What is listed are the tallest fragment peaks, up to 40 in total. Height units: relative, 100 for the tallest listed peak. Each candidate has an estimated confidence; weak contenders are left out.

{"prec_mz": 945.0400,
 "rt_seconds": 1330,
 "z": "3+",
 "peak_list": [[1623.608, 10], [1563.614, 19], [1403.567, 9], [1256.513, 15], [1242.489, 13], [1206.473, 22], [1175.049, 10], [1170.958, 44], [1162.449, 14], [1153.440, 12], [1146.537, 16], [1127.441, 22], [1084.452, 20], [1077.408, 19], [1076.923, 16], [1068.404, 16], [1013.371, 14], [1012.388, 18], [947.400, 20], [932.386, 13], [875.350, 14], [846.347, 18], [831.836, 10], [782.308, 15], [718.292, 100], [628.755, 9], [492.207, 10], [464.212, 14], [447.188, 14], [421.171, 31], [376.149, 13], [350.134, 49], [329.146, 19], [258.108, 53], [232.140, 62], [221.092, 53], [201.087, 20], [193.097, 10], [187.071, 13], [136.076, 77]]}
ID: YGEAASTEC(cam)NSVC(cam)FGDHTQPC(cam)GGDGR at M+1 (prob. 90%)
PTMs: carbamidomethylation on C9, carbamidomethylation on C13 and carbamidomethylation on C21 | Chemical formula: C112H166N36O45S3 | Theoretical neutral mass: 2831.0970 Da | Intensity explained: 87% | Protein match: Kremen protein 1 (KREMEN1, Q96MU8) | Position in protein: 178-203 | Taxon: Homo sapiens
Fragment annotation:
ion	m/z
y2	232.140
y7	718.292
y8	846.347
y9	947.400
y10	1084.452
y12	1256.513
y12++	628.755
y13	1403.567
y14	1563.614
y14++	782.308
y15++	831.836
y16++	875.350
y17++	932.386
y18++	1012.388
y19++	1076.923
y20++	1127.441
y21++	1170.958
y22++	1206.473
b2	221.092
b3	350.134
b4	421.171
b5	492.207
y19-NH3++	1068.404
y21-NH3++	1162.449
a2	193.097
a5	464.212
GE internal	187.071
EA internal	201.087
GEA internal	258.108
GEAA internal	329.146
Imm-Y	136.076

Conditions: Sample origin: Homo sapiens. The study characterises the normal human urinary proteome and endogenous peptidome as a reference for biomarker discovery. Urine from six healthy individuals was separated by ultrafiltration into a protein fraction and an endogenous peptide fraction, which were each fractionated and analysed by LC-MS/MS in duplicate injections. Which fragmentation method? HCD.